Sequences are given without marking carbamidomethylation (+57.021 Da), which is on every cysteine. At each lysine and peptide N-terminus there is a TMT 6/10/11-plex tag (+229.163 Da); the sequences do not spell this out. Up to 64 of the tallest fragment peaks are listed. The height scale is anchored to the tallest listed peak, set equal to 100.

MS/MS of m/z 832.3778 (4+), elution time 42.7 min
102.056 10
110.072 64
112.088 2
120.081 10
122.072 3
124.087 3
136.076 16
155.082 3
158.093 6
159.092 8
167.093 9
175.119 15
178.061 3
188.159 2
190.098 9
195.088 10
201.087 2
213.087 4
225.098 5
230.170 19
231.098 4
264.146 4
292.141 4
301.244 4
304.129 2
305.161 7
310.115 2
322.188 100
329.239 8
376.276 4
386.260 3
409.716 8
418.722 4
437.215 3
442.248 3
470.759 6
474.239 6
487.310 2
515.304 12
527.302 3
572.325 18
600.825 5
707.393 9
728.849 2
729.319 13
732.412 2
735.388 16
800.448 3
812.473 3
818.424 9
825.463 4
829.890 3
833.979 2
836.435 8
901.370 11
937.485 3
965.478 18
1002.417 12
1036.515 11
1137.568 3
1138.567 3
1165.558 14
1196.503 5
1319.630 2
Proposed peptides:
- VGEGYTEAEPGHSGGLSSWGHTGDYEDFR, 0.99
Modified residues: only the fixed ones | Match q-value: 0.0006 | Source protein: Immunoglobulin-like and fibronectin type III domain-containing protein 1 (Igfn1, Q3KNY0) | Measured neutral mass: 3325.482 Da
Labelled peaks: 102.056 Imm-E; 110.072 Imm-H; 112.088 Imm-R-NH3; 120.081 Imm-F; 136.076 Imm-Y; 155.082 int(PG); 158.093 y1-NH3; 159.092 Imm-W; 167.093 int(GH-CO); 175.119 y1; 195.088 int(GH); 201.087 int(EA); 213.087 int(TE-H2O); 225.098 int(HS); 230.170 cleaved tag; 231.098 int(TE); 292.141 int(PGH); 301.244 a1; 305.161 y2-NH3; 322.188 y2; 329.239 b1; 386.260 b2; 437.215 y3; 474.239 int(LSSW); 487.310 a3; 515.304 b3; 572.325 b4; 707.393 a5; 728.849 b12++; 729.319 y5; 735.388 b5; 818.424 b6-H2O; 836.435 b6; 901.370 y7; 937.485 a7; 965.478 b7; 1002.417 y8; 1036.515 b8; 1137.568 a9; 1138.567 a9 isotope; 1165.558 b9; 1196.503 y10; 1319.630 b11

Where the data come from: The biological material was derived from Mus musculus. Experimental condition: strain: C57BL/6 background; material: tibialis anterior muscle; health: mixed: healthy and Duchenne muscular dystrophy models; time: 16 weeks of age; multiplexed genotypes: wild type, mdx, mdx52 (3 mice each); fraction: IEF fraction 37. The proteins underwent trypsin digestion. The mass spectrometer used was Q Exactive, with HCD as the fragmentation method.